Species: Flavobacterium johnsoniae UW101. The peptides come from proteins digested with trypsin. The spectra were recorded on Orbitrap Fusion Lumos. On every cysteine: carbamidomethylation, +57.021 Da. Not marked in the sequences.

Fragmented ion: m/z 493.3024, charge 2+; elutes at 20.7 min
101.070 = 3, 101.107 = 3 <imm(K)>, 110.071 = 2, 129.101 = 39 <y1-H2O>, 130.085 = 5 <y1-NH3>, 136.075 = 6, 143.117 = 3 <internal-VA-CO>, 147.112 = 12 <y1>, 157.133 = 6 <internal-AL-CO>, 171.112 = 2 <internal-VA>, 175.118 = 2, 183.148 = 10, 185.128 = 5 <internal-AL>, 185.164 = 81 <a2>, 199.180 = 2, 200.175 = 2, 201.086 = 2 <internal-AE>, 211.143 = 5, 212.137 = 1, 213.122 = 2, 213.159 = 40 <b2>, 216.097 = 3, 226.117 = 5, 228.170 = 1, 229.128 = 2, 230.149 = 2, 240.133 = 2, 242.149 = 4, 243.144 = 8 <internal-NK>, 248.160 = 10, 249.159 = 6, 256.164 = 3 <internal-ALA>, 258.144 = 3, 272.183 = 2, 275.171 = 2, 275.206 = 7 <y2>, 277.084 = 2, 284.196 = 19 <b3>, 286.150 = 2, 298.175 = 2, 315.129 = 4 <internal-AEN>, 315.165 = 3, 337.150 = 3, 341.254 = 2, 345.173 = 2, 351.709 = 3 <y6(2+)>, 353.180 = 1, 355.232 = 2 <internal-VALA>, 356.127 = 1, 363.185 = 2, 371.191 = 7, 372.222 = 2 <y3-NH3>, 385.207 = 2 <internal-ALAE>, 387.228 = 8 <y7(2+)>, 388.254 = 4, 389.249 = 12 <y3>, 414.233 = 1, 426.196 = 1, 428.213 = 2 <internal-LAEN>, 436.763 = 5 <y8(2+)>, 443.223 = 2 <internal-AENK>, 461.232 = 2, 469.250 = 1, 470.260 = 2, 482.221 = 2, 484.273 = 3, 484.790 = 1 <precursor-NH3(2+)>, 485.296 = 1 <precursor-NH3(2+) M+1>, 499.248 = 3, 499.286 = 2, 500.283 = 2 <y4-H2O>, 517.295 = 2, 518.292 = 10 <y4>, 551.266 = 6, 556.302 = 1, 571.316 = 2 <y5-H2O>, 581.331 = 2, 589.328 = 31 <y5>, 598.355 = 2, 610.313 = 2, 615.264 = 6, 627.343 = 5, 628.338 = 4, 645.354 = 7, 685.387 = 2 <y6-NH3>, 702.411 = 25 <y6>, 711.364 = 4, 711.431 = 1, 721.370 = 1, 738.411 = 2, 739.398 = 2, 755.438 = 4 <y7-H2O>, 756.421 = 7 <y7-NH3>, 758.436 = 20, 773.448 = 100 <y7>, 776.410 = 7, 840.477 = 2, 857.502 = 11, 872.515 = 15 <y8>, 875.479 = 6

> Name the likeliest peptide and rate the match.
IVALAENKK, probability 0.99

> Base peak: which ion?
m/z 773.448 is y7: the last 7 residues (ALAENKK), charge 1+.

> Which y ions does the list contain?
y1, y2, y3, y4, y5, y6, y7 and y8.